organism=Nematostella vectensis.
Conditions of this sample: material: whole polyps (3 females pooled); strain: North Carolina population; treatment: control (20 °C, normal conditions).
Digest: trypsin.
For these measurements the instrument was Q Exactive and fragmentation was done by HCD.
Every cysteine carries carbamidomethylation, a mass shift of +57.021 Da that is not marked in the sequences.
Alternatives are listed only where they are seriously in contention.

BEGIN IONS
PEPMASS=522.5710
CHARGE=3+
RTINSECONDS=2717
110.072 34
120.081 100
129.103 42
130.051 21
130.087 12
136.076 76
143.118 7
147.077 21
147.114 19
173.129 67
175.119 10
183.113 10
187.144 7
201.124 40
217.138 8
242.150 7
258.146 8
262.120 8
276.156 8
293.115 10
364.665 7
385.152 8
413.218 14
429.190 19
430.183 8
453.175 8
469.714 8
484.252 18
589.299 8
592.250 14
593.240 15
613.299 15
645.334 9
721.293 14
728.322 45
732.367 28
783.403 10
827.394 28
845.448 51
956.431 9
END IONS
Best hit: QGFNYEVDEAHEK
Probability correct: 99%
Modified residues: none
Chemical formula: C68H96N18O25
Calculated mass: 1564.6794 Da
Matched intensity: 62%
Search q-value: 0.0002
Organism: Nematostella vectensis
Observed mass: 1564.691 Da
Residues the ladder does not order: Q1-Y5
Fragment ions:
110.072,immonium H
120.081,immonium F
129.103,y1-H2O
130.087,y1-NH3
136.076,immonium Y
147.114,y1
258.146,y2-H2O
262.120,int FN
276.156,y2
293.115,int YE
364.665,y6^2
413.218,y3
429.190,b4-H2O
453.175,int DEAH
469.714,y8-H2O^2
484.252,y4
592.250,b5-H2O
593.240,b5-NH3
613.299,y5
721.293,b6-H2O
728.322,y6
827.394,y7
956.431,y8